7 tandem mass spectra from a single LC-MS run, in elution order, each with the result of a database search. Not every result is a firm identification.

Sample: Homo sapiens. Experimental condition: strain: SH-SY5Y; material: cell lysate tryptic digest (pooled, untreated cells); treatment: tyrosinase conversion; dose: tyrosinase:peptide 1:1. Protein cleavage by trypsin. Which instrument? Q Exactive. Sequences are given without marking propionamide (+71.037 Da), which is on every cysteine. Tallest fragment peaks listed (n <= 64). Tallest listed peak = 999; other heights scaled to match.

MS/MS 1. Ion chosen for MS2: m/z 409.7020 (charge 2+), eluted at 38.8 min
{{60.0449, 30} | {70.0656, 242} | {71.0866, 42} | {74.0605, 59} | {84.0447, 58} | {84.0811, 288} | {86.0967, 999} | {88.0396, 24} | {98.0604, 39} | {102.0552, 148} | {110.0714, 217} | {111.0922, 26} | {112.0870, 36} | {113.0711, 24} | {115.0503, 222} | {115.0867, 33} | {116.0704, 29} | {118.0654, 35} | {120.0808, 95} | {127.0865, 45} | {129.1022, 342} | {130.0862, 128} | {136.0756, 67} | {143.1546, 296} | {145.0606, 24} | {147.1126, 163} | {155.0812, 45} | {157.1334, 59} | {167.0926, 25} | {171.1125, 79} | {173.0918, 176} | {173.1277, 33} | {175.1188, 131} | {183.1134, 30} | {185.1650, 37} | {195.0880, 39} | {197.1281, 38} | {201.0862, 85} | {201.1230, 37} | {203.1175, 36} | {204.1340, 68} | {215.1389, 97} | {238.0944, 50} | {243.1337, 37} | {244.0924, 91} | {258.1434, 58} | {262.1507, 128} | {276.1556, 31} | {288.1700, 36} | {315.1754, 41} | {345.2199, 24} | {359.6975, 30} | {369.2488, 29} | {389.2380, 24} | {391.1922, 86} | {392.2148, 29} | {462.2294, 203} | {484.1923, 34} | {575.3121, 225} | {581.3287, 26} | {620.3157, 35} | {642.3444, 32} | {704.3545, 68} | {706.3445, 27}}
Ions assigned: {"immonium S": 60.0449, "immonium E-H2O": 84.0447, "immonium L/I": 86.0967, "immonium E": 102.0552, "immonium R-NH3": 112.0870, "b1": 115.0503, "y1": 175.1188, "b2": 244.0924, "y2": 262.1507, "y3": 391.1922, "y4": 462.2294, "y5": 575.3121, "y6": 704.3545}
Best match: (carb)-AELAESR
Reliability: 90%
PTMs: carbamylation on the N-terminus; Cleavages seen: 6 of 6; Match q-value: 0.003

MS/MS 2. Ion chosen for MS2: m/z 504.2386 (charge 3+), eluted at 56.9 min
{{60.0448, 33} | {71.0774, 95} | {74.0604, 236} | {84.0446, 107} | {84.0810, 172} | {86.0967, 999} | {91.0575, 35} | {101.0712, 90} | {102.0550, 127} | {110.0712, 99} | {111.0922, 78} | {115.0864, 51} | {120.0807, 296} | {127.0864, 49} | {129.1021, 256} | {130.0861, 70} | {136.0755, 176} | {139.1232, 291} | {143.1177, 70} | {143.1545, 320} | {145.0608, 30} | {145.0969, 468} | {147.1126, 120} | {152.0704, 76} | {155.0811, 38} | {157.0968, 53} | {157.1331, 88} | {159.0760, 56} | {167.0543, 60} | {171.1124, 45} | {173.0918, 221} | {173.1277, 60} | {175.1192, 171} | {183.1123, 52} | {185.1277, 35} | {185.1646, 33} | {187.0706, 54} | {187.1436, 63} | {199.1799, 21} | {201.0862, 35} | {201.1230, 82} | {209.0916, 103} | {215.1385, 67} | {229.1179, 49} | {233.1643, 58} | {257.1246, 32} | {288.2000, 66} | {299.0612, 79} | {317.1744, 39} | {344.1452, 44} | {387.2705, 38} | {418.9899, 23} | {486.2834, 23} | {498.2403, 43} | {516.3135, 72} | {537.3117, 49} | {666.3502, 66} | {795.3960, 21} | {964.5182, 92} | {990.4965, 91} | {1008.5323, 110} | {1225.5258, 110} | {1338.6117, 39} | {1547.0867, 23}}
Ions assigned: {"immonium S": 60.0448, "y1++": 74.0604, "immonium E-H2O": 84.0446, "immonium K-NH3": 84.0810, "immonium L/I": 86.0967, "immonium E": 102.0550, "immonium F": 120.0807, "y1-H2O": 129.1021, "y1-NH3": 130.0861, "a2": 145.0969, "y1": 147.1126, "b2-H2O": 155.0811, "int AL-CO": 157.1331, "int DA-CO": 159.0760, "b2": 173.0918, "int AL": 185.1277, "int DA": 187.0706, "int AE": 201.0862, "int LD-CO": 201.1230, "int LD": 229.1179, "int LDD": 344.1452, "y8++": 498.2403, "y4": 537.3117, "y5": 666.3502, "y6": 795.3960, "y10": 1225.5258, "y11": 1338.6117}
Best match: TALDDAEEESFRK
Reliability: 99%
PTMs: none; Cleavages seen: 7 of 12; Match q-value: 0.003; Source protein: Reticulocalbin-2 (RCN2, Q14257); Termini: one end was not made by the enzyme

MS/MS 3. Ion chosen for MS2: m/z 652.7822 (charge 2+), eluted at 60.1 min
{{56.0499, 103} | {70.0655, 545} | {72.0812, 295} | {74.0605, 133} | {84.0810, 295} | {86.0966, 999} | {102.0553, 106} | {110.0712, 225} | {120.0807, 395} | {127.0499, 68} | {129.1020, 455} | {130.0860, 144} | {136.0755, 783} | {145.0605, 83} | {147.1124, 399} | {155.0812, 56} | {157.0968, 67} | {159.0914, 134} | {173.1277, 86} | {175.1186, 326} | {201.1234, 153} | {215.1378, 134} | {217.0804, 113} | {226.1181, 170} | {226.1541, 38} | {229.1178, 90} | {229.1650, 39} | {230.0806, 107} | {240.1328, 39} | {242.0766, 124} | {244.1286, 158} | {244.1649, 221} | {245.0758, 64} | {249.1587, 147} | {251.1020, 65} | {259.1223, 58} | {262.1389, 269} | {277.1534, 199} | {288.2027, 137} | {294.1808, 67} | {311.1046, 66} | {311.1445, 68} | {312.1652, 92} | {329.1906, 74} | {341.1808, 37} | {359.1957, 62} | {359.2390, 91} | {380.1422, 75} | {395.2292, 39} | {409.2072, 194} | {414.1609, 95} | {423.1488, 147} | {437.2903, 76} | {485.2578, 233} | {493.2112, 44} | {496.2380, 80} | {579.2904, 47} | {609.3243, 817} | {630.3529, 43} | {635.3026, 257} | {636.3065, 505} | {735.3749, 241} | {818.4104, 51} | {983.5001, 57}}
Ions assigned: {"immonium P": 70.0655, "immonium V": 72.0812, "immonium T": 74.0605, "immonium Y": 136.0755, "b1": 145.0605, "y1": 175.1186, "int VGS-H2O": 226.1181, "b2-H2O": 242.0766, "int VGS": 244.1286, "y3-NH3": 312.1652, "y3": 329.1906, "b3": 423.1488, "y5": 579.2904, "y6": 636.3065, "y7": 735.3749, "y8-CH4SO": 818.4104}
Best match: (carb)-TDYM(ox)VGSYGPR
Reliability: 90%
PTMs: carbamylation on the N-terminus and oxidation on M4; Cleavages seen: 7 of 10; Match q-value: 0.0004; Source protein: Rho GDP-dissociation inhibitor 1 (ARHGDIA, P52565)

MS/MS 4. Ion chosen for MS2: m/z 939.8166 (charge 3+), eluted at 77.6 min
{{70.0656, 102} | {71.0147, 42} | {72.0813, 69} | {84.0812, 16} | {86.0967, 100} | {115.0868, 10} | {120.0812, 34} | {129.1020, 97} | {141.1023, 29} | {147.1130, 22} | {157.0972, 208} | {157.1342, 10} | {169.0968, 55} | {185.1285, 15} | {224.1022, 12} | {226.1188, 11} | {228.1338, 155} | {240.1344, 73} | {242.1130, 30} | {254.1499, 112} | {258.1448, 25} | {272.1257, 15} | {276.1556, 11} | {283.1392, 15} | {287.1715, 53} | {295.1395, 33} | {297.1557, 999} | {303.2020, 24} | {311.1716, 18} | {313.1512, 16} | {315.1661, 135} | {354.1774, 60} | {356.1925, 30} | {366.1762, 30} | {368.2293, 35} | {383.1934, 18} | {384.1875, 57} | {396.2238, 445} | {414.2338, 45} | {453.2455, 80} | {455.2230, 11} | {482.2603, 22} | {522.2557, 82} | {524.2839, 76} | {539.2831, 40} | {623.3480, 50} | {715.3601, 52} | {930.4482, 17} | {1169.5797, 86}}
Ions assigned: {"immonium P": 70.0656, "immonium V": 72.0813, "immonium K-NH3": 84.0812, "immonium L/I": 86.0967, "a1": 129.1020, "int PA-CO": 141.1023, "y1": 147.1130, "b1": 157.0972, "int PA": 169.0968, "int PGS-H2O": 224.1022, "int PAG": 226.1188, "b2": 228.1338, "int AAP": 240.1344, "int PGS": 242.1130, "y2-H2O": 258.1448, "int AAE": 272.1257, "y2": 276.1556, "int PAGG": 283.1392, "a3": 287.1715, "b3-H2O": 297.1557, "int AAPA": 311.1716, "int APGS": 313.1512, "b3": 315.1661, "int PAGGA": 354.1774, "int PGSAA": 384.1875, "b4-H2O": 396.2238, "b4": 414.2338, "int PAGGAV": 453.2455, "int PAAGSA": 455.2230, "y7": 715.3601, "y10": 930.4482, "y13": 1169.5797}
Best match: (carb)-LASVPAGGAVAVSAAPGSAAPAAGSAPAAAEEK
Reliability: 40%
Also possible: something unlisted 60%

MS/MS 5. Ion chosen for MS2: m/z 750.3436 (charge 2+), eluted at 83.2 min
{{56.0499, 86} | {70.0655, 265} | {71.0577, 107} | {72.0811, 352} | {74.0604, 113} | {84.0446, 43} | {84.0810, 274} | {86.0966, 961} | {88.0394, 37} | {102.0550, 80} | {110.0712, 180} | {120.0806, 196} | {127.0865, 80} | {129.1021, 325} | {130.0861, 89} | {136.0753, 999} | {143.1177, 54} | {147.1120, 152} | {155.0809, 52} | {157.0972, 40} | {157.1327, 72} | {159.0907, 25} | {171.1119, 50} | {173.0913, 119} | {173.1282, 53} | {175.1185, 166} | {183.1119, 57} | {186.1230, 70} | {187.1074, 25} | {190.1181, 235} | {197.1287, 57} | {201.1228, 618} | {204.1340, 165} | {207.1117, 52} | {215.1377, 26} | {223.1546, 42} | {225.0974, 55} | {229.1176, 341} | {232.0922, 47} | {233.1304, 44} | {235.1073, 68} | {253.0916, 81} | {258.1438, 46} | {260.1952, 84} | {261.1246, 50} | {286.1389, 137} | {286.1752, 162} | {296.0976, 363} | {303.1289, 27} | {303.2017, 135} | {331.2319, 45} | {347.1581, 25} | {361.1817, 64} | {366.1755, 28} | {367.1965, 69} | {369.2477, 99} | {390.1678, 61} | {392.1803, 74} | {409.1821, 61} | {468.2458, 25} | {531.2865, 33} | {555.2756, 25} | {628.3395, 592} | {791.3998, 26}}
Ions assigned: {"immonium T": 74.0604, "immonium E-H2O": 84.0446, "immonium K-NH3": 84.0810, "immonium L/I": 86.0966, "immonium D": 88.0394, "immonium E": 102.0550, "immonium H": 110.0712, "immonium F": 120.0806, "y1-H2O": 129.1021, "y1-NH3": 130.0861, "immonium Y": 136.0753, "y1": 147.1120, "y2-H2O": 186.1230, "y2-NH3": 187.1074, "y2": 204.1340, "b2": 296.0976, "y3": 367.1965, "int IM(ox)E": 390.1678, "b3": 409.1821, "y4": 468.2458, "y5": 555.2756}
Best match: (carb)-DHIM(ox)EIFSTYGK
Reliability: 55%
Also possible: something unlisted 45%

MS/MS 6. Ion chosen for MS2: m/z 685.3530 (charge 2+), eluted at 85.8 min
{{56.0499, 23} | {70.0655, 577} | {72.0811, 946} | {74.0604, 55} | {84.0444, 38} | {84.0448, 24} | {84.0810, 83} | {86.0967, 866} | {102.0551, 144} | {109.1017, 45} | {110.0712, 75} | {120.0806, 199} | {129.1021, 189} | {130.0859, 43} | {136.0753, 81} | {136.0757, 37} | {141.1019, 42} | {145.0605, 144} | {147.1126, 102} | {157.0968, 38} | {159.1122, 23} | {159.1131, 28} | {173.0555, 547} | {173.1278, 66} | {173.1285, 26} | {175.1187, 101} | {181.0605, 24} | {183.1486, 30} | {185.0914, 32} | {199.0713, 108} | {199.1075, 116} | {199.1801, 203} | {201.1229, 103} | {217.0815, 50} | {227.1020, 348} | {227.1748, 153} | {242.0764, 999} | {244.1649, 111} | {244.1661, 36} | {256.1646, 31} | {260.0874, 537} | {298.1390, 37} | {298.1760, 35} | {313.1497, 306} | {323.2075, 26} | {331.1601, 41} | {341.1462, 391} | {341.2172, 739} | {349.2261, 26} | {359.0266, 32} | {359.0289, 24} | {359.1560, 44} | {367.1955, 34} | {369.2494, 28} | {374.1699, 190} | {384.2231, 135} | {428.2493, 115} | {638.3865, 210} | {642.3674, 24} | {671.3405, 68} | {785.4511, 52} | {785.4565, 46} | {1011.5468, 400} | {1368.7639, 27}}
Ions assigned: {"immonium P": 70.0655, "immonium V": 72.0811, "immonium E-H2O": 84.0444, "immonium K-NH3": 84.0810, "immonium L/I": 86.0967, "immonium E": 102.0551, "immonium F": 120.0806, "y1-H2O": 129.1021, "y1-NH3": 130.0859, "a1": 145.0605, "y1": 147.1126, "int SP-CO": 157.0968, "b1": 173.0555, "int LS-CO": 173.1285, "int SP": 185.0914, "int PE-CO": 199.1075, "int LS": 201.1229, "int PE": 227.1020, "b2-H2O": 242.0764, "y2": 244.1661, "b2": 260.0874, "int PLS": 298.1760, "y3-H2O": 323.2075, "a3": 331.1601, "b3-H2O": 341.1462, "y3": 341.2172, "b3": 359.1560, "int PEF": 374.1699, "y7-H2O++": 384.2231, "y4": 428.2493, "y6": 638.3865, "int PEFPLS": 671.3405, "y7": 785.4565, "y9": 1011.5468}
Best match: (carb)-ESVPEFPLSPPK
Reliability: 90%
PTMs: carbamylation on the N-terminus; Cleavages seen: 9 of 11; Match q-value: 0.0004; Source protein: Stathmin (STMN1, P16949)

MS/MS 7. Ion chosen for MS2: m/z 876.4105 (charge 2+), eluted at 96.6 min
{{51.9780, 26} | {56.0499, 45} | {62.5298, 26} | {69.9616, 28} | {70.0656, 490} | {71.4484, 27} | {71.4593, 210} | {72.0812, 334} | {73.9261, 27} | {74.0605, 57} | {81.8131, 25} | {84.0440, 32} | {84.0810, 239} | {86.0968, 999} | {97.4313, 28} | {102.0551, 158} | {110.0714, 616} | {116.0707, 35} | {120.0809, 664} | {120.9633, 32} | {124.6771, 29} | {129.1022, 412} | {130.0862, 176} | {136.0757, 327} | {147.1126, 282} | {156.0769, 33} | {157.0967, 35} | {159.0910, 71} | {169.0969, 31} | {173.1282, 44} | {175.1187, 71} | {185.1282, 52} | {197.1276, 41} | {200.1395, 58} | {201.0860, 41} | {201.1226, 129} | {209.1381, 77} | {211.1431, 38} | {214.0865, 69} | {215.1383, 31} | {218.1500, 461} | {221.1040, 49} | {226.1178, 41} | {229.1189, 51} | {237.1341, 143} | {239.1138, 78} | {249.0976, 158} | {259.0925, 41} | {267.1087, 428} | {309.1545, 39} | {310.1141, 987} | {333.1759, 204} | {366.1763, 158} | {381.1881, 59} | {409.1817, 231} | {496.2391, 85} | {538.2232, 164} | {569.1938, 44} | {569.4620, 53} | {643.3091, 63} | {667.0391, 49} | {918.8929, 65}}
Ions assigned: no assignments
Best match: no confident match